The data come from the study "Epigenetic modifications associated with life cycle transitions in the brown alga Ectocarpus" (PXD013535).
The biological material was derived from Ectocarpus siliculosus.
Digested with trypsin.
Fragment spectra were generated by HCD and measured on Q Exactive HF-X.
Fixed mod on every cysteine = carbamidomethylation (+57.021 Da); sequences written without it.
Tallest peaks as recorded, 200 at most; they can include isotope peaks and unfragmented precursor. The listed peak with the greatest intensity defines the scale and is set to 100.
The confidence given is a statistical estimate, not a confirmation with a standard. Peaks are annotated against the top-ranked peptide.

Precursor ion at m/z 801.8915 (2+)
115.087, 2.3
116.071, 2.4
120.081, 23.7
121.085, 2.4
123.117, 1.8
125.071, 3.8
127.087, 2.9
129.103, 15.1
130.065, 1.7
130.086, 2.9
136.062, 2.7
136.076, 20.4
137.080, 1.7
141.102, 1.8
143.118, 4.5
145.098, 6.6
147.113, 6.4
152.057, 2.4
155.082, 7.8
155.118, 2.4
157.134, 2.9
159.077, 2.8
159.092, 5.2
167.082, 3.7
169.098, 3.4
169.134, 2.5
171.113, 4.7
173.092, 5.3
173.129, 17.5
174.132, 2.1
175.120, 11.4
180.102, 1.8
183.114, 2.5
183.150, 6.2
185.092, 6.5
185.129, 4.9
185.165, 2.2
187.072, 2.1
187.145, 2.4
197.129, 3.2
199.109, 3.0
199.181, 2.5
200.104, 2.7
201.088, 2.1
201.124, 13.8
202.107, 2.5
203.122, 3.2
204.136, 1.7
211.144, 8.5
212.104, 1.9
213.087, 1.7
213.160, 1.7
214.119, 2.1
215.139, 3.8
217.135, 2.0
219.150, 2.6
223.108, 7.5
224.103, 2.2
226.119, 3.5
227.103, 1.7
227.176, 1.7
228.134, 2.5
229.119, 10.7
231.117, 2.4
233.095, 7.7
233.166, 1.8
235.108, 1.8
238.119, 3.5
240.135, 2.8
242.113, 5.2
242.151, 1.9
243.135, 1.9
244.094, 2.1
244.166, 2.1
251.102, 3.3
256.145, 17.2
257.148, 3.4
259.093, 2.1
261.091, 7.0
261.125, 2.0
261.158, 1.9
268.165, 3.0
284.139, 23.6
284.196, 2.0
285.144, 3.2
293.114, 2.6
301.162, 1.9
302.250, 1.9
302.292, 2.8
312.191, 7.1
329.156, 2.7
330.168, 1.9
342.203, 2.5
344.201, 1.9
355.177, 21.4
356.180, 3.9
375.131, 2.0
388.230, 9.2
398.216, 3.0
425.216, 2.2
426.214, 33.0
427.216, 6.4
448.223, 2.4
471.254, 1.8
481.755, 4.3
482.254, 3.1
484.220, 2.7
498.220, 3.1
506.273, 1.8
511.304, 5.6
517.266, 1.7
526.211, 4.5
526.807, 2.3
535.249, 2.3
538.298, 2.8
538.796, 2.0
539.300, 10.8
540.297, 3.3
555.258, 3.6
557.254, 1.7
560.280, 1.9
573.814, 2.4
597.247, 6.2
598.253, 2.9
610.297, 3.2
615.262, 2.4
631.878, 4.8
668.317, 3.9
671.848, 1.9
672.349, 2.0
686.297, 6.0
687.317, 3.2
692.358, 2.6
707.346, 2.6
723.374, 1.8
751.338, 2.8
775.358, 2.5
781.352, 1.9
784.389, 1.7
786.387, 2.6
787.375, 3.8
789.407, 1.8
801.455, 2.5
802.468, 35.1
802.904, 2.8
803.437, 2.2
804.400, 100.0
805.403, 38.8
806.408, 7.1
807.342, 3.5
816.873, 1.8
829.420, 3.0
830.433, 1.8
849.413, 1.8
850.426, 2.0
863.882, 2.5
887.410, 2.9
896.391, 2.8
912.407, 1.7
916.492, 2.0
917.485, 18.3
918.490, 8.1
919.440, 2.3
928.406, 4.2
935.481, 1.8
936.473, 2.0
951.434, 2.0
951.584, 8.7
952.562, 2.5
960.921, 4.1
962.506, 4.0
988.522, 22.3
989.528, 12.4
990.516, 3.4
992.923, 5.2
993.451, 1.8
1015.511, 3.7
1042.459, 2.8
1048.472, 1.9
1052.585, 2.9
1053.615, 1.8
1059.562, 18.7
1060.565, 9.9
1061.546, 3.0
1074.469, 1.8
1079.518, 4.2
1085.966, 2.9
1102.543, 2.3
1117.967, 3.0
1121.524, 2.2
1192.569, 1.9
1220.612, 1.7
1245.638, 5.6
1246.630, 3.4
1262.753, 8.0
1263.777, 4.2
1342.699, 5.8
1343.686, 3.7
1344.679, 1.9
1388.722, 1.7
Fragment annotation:
120.081: imm F
121.085: imm F isotope
159.092: imm W
175.120: y1
233.095: a2
261.091: b2
355.177: int. PWA
356.180: int. PWA isotope
388.230: y3
426.214: int. PWAA
427.216: int. PWAA isotope
526.211: b4-H2O
539.300: int. PWAAI
560.280: y5
597.247: b5-H2O
598.253: b5-H2O isotope
615.262: b5
671.848: y12++
672.349: y12++ isotope
686.297: b6
707.346: y6
786.387: y7-H2O
787.375: y7-NH3
804.400: y7
805.403: y7 isotope
806.408: y7 2nd isotope
917.485: y8
918.490: y8 isotope
988.522: y9
989.528: y9 isotope
1059.562: y10
1060.565: y10 isotope
1245.638: y11
1342.699: y12
Peptide call: EMPWAAIPFGDVNR, probability 0.99
Calculated mass: 1601.7660 Da
Error: +1.5 ppm
Backbone bonds with an ion: 10 of 13
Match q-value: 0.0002
Measured neutral mass: 1601.768 Da
Residues the ladder does not order: E1-M2, G10-D11, V12-N13